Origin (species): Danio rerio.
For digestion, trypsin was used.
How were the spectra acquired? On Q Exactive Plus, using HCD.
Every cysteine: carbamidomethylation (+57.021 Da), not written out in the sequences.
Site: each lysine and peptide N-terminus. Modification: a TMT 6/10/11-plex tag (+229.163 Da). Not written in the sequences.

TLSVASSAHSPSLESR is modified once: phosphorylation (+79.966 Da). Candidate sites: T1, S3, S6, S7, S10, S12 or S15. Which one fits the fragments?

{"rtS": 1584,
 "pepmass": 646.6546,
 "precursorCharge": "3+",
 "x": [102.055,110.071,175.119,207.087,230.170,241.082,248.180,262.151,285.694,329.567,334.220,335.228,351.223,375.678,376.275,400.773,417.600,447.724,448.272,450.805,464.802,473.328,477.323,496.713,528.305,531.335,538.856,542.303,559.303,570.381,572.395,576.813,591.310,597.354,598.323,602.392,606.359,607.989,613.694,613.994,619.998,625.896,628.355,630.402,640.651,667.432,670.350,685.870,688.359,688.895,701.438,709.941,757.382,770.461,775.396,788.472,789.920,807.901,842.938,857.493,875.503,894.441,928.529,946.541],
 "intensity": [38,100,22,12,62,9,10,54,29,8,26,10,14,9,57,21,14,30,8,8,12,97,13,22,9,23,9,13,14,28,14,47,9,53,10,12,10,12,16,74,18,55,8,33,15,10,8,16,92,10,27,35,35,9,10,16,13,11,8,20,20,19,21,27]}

The modification is located at S10, i.e. TLSVASSAHS[Phospho]PSLESR. What is seen for y(5) at 591.310 and y(6) at 688.359 fits S10 and does not fit S12. What is seen for y(8)^2+ at 496.713, b(7) at 875.503 and b(8) at 946.541 fits S10 and does not fit S7. Judged by y(8)^2+ at 496.713, b(7) at 875.503 and b(8) at 946.541, the fit is to S10 and not to S6.

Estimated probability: 99%
What each peak is:
ion	m/z
imm(H)	110.07
y(6)	688.36
prec-H3PO4^3+	613.99
whole tag	230.17
y(2)	262.15
b(10)-H3PO4^2+	576.81
imm(E)	102.06
y(7)-H3PO4	757.38
b(4)	630.40
y(8)-H3PO4^2+	447.72
b(8)	946.54
b(5)	701.44
b(3)	531.34
y(1)	175.12
y(8)^2+	496.71
b(8)-H2O	928.53
b(7)-H2O	857.49
b(7)	875.50
y(8)-H3PO4	894.44
b(6)	788.47
prec-H2O^3+	640.65
b(9)^2+	542.30
b(14)-H3PO4^2+	789.92
y(5)	591.31
b(6)-H2O	770.46
y(6)-H2O	670.35